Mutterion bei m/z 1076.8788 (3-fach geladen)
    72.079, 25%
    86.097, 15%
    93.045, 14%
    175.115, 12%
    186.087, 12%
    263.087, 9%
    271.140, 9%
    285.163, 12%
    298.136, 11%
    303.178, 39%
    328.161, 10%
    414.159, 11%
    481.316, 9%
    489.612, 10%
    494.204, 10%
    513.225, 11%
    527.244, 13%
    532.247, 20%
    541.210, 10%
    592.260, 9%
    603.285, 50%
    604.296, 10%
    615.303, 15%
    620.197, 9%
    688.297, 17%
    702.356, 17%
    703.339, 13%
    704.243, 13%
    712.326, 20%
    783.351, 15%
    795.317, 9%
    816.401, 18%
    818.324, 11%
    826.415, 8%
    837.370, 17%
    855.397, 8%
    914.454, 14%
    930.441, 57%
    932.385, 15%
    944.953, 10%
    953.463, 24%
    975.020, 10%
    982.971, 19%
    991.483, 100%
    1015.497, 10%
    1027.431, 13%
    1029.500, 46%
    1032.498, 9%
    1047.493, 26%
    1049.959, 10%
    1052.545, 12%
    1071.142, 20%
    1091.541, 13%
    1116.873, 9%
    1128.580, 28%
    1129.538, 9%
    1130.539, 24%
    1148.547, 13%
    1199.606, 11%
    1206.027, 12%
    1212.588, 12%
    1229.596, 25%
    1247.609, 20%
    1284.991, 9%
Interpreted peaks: immonium V at 72.079; immonium L/I at 86.097; internal-AN at 186.087; y2 at 303.178; internal-VNN at 328.161; internal-PNSD at 414.159; internal-PNSDL at 527.244; y4 at 532.247; b5 at 592.260; y5 at 603.285; b6-H2O at 688.297; y6 at 702.356; y7 at 816.401; b7-NH3 at 818.324; y8 at 930.441; y19-NH3(2+) at 982.971; y19(2+) at 991.483; y9 at 1029.500; y20-NH3(2+) at 1032.498; b9 at 1047.493; y21(2+) at 1091.541; y10 at 1128.580; b10-H2O at 1130.539; b10 at 1148.547; y11 at 1199.606; b11-H2O at 1229.596; b11 at 1247.609
Peptide: LDTFDNELVTVPNSDLANAAVVNNVANDQR
How sure: 0.90
Close rivals: none found
Mods: none; Chemical formula: C136H218N40O51; Calculated monoisotopic mass: 3227.5695 Da; Precursor error: +14.0 ppm; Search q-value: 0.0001; From protein: Mechanosensitive ion channel family protein (BM92_12150, M0IVM7); Protein positions: 153-182; Species: Haloferax mediterranei; Precursor neutral mass: 3227.615 Da; Order not fixed by the main ion series: L1-D5, N6-V9, P12-A19, N27-D28, Q29-R30

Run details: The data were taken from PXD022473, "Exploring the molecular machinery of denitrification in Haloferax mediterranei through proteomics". Taxonomy: Haloferax mediterranei ATCC 33500. Recorded for this sample: strain: R-4 (ATCC 33500); material: membrane fraction (detergent micelles); genotype: wild type; treatment: anaerobic with 50 mM nitrate (denitrifying); time: 6 days anaerobic incubation; medium: 20% salt water with 0.5% yeast extract; extract: Triton X-100 solubilised membrane proteins; method: reversed-phase peptide LC, positive ESI QTOF, Auto MS/MS. The sample was digested using trypsin. Acquired with CID fragmentation.